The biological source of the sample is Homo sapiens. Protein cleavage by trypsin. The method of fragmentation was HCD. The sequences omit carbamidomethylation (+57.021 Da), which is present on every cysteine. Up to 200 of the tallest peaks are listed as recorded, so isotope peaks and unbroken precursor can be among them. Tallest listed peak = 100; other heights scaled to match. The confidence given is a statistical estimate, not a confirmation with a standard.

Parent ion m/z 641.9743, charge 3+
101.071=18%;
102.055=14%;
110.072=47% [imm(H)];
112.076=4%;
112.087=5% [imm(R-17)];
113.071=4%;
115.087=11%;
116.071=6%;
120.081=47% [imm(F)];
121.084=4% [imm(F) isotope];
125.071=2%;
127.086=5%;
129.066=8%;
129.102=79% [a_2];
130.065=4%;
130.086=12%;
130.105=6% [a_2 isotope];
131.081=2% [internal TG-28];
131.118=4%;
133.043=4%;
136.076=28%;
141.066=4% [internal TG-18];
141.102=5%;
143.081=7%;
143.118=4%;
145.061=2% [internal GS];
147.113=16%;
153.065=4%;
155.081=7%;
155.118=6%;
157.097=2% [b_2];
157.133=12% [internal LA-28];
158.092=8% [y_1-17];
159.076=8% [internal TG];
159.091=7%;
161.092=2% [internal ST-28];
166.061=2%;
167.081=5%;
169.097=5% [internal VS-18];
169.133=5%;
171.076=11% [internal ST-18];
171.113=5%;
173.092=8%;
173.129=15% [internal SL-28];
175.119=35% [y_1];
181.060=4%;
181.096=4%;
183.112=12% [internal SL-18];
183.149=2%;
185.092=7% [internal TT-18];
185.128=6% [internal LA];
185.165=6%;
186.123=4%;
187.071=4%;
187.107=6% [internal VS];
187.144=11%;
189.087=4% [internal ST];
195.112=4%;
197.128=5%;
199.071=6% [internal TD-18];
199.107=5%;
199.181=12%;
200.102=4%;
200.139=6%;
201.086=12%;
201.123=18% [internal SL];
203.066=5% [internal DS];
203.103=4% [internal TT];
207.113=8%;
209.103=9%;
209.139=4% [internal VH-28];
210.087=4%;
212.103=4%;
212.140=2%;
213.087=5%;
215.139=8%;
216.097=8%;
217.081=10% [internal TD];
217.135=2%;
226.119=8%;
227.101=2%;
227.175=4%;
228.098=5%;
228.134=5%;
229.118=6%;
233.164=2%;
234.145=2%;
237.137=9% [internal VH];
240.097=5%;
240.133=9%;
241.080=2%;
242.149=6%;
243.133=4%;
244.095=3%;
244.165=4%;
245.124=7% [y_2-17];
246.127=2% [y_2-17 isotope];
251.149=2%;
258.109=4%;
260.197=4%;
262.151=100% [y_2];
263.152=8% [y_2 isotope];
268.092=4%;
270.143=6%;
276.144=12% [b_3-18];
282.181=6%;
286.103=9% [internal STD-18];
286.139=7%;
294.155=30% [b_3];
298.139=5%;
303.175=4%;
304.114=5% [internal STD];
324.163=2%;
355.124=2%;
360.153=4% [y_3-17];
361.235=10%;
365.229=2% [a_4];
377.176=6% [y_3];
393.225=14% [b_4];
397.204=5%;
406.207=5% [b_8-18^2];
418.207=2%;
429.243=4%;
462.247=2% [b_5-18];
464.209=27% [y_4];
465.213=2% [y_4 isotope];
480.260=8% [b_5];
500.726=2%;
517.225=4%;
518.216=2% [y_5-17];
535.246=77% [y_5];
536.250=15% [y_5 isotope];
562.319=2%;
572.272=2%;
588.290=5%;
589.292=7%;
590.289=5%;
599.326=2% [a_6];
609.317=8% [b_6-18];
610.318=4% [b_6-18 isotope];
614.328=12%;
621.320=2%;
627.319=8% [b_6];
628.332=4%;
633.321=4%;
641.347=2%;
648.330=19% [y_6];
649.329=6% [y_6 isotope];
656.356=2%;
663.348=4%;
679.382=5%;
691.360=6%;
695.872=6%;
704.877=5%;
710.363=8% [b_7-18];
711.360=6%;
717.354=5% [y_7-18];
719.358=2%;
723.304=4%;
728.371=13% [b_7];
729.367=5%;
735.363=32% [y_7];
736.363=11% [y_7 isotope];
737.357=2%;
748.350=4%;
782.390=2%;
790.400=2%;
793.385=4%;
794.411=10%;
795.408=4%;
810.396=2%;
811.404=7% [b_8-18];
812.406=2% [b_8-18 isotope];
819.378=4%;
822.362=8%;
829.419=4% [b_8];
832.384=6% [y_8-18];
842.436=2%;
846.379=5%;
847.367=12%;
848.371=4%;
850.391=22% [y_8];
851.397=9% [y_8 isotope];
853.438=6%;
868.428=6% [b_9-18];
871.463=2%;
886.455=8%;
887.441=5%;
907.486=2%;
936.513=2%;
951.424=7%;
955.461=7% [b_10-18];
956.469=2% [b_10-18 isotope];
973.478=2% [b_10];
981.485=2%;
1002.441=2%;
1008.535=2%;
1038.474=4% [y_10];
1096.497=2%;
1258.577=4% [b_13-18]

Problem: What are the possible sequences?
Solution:
- GVHVSFTTGSTDSLASDSR - 99%

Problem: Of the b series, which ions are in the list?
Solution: b2, b3, b4, b5, b6, b7, b8 and b10.